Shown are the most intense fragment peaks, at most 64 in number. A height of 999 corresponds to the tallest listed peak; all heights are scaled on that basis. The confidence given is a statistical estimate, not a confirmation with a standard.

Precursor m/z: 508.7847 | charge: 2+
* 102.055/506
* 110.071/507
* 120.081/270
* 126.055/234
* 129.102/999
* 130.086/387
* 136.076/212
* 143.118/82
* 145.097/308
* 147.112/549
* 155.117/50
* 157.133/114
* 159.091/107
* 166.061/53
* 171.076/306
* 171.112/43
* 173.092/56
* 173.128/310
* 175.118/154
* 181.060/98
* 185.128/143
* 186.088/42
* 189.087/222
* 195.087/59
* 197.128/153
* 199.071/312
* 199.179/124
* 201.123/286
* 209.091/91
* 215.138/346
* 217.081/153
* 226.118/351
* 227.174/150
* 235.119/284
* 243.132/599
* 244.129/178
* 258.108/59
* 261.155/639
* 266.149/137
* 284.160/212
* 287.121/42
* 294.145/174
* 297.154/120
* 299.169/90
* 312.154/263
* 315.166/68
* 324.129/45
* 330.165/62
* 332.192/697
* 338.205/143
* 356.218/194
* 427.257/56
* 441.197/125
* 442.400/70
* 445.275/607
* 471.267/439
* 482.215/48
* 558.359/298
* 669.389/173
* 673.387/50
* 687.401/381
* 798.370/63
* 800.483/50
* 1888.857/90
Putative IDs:
* ESIEILANK | confident, 99%
Molecular formula: C44H77N11O16
Precursor error: -0.1 ppm
Explained intensity: 50%
Bonds covered: 7 of 8
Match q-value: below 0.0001
Protein match: Methyl-accepting transducer domain-containing protein (HMPREF9195_00232, A0AA87NN29)
Residues the ladder does not order: E1-S2
Peak identities: a1 at 102.055, y1-H2O at 129.102, y1-NH3 at 130.086, y1 at 147.112, a2 at 189.087, b2-H2O at 199.071, b2 at 217.081, y2-NH3 at 244.129, y2 at 261.155, internal-LAN at 299.169, b3-H2O at 312.154, y3-NH3 at 315.166, b3 at 330.165, y3 at 332.192, internal-IEI-H2O at 338.205, internal-IEI at 356.218, b4-H2O at 441.197, y4 at 445.275, y5 at 558.359, y6-H2O at 669.389, y6 at 687.401, y7 at 800.483

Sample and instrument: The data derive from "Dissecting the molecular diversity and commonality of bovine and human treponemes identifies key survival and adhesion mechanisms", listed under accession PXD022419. Recorded for this sample: material: cell pellet. Proteins were proteolysed with trypsin. The experiment used Q Exactive as its mass spectrometer.